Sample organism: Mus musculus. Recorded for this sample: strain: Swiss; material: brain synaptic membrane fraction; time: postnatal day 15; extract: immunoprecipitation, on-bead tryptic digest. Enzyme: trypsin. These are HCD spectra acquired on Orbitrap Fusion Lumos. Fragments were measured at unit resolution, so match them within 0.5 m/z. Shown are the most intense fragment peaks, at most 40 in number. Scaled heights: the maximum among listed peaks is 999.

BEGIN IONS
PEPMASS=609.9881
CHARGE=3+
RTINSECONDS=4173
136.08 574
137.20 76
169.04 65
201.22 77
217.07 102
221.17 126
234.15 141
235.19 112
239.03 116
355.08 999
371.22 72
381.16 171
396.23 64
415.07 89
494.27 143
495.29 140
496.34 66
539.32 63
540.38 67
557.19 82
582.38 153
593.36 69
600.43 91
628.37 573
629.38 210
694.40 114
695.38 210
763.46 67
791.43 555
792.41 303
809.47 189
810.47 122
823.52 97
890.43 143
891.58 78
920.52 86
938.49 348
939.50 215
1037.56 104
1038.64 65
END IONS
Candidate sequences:
1) RGELTAYVEDTVLFSK - high, 99%
PTMs: none
Backbone bonds with an ion: 10 of 15
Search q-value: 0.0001
Labelled peaks: y2 234.15 | y3 381.16 | y4 494.27 | y5 593.36 | y6 694.40 | y7 809.47 | y8 938.49 | y9 1037.56 | b5 557.19 | b6 628.37 | b7 791.43 | b8 890.43 | y2-NH3 217.07 | y8-H2O 920.52 | b5-H2O 539.32 | b5-NH3 540.38 | a7 763.46 | imm(Y) 136.08 | b6 iso1 629.38 | b7 iso1 792.41 | y7 iso1 810.47 | b8 iso1 891.58 | y8 iso1 939.50 | y9 iso1 1038.64